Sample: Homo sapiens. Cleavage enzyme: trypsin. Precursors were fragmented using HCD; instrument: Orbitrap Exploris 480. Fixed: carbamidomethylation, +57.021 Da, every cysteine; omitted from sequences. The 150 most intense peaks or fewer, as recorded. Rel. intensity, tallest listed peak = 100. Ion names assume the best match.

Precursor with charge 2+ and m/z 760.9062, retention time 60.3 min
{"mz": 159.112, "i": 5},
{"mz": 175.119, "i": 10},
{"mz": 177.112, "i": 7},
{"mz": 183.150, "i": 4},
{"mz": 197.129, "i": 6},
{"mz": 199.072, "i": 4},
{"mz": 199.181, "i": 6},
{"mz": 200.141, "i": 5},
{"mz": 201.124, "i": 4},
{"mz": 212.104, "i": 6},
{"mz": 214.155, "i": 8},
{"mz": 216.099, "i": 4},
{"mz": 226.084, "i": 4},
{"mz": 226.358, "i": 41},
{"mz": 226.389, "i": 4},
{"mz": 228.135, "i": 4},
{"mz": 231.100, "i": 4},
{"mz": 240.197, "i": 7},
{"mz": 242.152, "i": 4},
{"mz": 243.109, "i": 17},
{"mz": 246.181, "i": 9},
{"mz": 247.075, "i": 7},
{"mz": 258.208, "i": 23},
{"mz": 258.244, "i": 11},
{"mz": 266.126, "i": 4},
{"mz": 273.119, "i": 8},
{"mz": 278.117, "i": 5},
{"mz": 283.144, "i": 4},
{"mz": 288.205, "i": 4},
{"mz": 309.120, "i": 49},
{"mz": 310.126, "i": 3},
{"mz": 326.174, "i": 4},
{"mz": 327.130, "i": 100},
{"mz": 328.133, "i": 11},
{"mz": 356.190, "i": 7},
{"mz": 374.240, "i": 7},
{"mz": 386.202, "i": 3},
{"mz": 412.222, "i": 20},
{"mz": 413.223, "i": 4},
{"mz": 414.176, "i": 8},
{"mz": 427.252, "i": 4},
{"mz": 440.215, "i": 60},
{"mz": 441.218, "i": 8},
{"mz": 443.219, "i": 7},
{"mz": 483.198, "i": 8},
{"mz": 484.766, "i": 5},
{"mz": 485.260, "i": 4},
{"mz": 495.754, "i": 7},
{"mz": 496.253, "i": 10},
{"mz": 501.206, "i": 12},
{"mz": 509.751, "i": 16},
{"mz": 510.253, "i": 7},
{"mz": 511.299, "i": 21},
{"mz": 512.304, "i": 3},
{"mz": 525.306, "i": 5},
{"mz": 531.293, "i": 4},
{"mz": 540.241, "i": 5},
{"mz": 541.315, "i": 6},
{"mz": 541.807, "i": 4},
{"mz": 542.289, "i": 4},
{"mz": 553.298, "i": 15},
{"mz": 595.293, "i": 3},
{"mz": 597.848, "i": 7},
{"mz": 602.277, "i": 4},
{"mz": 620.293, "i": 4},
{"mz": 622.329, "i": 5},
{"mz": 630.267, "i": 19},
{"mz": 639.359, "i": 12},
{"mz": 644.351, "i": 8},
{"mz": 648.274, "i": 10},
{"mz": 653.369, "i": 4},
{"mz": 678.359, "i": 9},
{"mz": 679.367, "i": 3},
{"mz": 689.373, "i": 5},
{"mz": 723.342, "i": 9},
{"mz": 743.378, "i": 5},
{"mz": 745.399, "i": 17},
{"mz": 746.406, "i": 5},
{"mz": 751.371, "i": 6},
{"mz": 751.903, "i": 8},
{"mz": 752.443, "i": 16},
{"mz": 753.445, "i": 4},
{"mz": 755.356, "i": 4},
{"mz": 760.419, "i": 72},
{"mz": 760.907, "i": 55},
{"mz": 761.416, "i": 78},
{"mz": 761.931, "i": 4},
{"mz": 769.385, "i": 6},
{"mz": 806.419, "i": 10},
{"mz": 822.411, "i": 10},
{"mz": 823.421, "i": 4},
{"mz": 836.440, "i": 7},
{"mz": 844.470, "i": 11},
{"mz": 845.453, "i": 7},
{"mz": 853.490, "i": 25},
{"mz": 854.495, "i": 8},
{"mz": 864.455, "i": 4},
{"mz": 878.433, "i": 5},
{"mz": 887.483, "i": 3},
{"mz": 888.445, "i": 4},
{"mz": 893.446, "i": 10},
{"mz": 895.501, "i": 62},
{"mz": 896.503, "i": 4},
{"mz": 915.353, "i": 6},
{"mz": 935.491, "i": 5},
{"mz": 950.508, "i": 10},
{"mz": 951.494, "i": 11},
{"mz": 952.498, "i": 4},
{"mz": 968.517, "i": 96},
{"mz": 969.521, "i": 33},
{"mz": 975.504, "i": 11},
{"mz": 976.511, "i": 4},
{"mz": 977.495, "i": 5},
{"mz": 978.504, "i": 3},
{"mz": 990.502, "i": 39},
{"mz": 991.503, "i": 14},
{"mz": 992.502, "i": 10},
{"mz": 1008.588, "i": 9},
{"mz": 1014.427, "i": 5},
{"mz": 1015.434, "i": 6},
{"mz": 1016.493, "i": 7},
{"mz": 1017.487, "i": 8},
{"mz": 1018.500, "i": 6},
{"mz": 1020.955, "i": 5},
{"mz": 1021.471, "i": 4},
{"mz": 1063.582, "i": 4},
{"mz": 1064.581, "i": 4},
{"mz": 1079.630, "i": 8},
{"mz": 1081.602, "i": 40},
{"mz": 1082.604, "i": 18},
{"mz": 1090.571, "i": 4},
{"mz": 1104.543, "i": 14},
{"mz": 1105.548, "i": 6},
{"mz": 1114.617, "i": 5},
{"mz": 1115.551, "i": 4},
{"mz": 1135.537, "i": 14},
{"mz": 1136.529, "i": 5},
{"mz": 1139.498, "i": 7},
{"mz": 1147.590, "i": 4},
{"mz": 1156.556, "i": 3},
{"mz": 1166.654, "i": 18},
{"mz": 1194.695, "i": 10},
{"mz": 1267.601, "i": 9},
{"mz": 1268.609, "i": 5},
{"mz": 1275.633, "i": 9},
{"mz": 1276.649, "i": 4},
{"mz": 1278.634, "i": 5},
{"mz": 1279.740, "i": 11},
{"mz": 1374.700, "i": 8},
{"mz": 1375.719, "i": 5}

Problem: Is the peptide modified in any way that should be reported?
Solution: Yes. Mods: cyclisation to pyroglutamate on the N-terminus.

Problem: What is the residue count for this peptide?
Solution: Length: 13 residues.

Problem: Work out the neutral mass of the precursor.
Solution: 1519.798 Da, which is the difference m/z − 1.00728 multiplied by 2.

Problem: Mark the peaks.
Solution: 246.181 -> y2 +VK | 374.240 -> y3 +Q | 511.299 -> y4 +H | 639.359 -> y5 +Q | 752.443 -> y6 +L | 853.490 -> y7 +T | 427.252 -> y7++ | 968.517 -> y8 +D | 484.766 -> y8++ | 1081.602 -> y9 +I | 1194.695 -> y10 +L | 597.848 -> y10++ | 199.072 -> b2 +[-17.0265]-QS | 327.130 -> b3 +Q | 440.215 -> b4 +L | 553.298 -> b5 +I | 1275.633 -> b11 | 1374.700 -> b12 +V | 622.329 -> y5-NH3 | 950.508 -> y8-H2O | 951.494 -> y8-NH3 | 1063.582 -> y9-H2O | 1064.581 -> y9-NH3 | 653.369 -> y11-NH3++ | 309.120 -> b3-H2O | 751.371 -> b7-H2O | 864.455 -> b8-H2O | 412.222 -> a4 | 525.306 -> a5 | 751.903 -> parent-H2O++ | 760.907 -> parent++ | 200.141 -> int(QV-CO) | 214.155 -> int(QL-CO) | 216.099 -> int(SQ) | 228.135 -> int(QV) | 242.152 -> int(QL) | 266.126 -> int(QH) | 310.126 -> b3-H2O iso1 | 328.133 -> b3 iso1 | 413.223 -> a4 iso1 | 441.218 -> b4 iso1 | 512.304 -> y4 iso1 | 753.445 -> y6 iso1 | 761.416 -> parent++ iso1 | 854.495 -> y7 iso1 | 952.498 -> y8-NH3 iso1 | 969.521 -> y8 iso1 | 1082.604 -> y9 iso1

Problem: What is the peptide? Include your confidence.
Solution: [-17.0265]-QSQLIDTLQHQVK
Confidence: firm, 99%
Also possible: nothing close
Further peaks fit a co-eluting peptide: MDEPNAEQVYNPSQFENLR, charge 3, m/z 761.01; its peaks: 175.119 -> y1 | 247.075 -> b2 | 288.205 -> y2 | 531.293 -> y4 | 678.359 -> y5 | 806.419 -> y6 | 893.446 -> y7 | 915.353 -> b8 | 990.502 -> y8 | 1014.427 -> b9 | 1104.543 -> y9 | 1267.601 -> y10